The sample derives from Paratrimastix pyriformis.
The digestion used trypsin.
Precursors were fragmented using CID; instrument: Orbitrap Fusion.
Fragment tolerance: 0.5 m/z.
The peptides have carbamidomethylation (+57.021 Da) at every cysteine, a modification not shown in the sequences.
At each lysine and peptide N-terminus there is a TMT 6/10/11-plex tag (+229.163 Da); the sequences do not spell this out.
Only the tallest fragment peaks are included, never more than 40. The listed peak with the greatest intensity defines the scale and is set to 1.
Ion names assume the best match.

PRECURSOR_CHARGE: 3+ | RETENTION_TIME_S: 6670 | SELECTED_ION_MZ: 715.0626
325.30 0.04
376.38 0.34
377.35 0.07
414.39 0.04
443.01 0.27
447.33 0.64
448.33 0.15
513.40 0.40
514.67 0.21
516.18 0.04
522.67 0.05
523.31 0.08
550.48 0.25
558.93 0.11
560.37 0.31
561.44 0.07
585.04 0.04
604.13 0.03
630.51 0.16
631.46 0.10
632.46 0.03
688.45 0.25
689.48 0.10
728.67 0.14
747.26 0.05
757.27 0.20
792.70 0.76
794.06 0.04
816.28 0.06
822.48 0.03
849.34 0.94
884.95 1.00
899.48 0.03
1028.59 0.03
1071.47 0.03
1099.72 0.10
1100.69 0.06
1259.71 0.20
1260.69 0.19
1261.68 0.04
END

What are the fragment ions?
376.38	y1
377.35	y1 13C
414.39	b2
443.01	y7(2+)
447.33	y2
448.33	y2 13C
513.40	b3
514.67	y8-17(2+) or b7(2+)
550.48	b8(2+)
560.37	y3
561.44	y3 13C
630.51	b9(2+)
688.45	y5
689.48	y5 13C
728.67	b11(2+)
757.27	b12(2+)
792.70	b13(2+)
816.28	y13(2+)
849.34	b14(2+)
884.95	b15(2+)
899.48	b6
1028.59	b7
1099.72	b8
1100.69	b8 13C
1259.71	b9
1260.69	b9 13C

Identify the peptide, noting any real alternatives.
LAVPCEEACPVGAIAK, almost certain

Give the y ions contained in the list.
y1, y2, y3, y5, y7 and y13.

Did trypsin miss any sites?
No, none.

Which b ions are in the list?
b2, b3, b6, b7, b8, b9, b11, b12, b13, b14 and b15.